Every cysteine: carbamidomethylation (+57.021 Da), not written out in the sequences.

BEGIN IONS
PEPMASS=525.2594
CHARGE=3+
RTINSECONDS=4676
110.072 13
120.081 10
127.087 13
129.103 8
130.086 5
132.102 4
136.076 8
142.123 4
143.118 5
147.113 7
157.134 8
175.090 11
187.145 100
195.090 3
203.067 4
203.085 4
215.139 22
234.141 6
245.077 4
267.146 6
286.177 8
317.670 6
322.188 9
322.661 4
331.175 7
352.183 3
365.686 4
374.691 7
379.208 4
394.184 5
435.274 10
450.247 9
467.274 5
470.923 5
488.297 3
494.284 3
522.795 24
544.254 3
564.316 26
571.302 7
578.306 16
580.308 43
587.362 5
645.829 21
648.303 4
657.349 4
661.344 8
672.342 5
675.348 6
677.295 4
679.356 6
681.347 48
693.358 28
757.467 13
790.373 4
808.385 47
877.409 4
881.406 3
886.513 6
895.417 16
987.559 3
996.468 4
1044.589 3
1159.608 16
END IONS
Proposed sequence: ALHGAQTSDEERFL
Probability correct: 99%
Could also be: nothing close
PTMs: none; Molecular formula: C67H104N20O24; Precursor mass error: +2.0 ppm; Matched intensity: 36%; Cleavages seen: 11 of 13; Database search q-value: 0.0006; Organism: Mus musculus; Observed mass: 1572.756 Da; Residues the ladder does not order: A1-H3
Fragment assignments: Imm-H (110.072); Imm-F (120.081); y1+ (132.102); a2+ (157.134); b3+ (322.188); b7-H2O++ (331.175); b8-H2O++ (374.691); b4+ (379.208); HGAQ internal (394.184); y3+ (435.274); b5+ (450.247); y4+ (564.316); b6+ (578.306); b12++ (648.303); b7-H2O+ (661.344); y5-H2O+ (675.348); b7+ (679.356); y5+ (693.358); y6-H2O+ (790.373); y6+ (808.385); y7-H2O+ (877.409); b9+ (881.406); y7+ (895.417); y8+ (996.468)

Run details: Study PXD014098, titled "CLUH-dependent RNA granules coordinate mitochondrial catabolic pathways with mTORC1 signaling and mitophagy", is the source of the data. Sample from Mus musculus. Conditions of this sample: material: primary hepatocytes; genotype: liver-specific Cluh knockout. Cleavage enzyme: trypsin. Instrument: Q Exactive; fragmentation: HCD.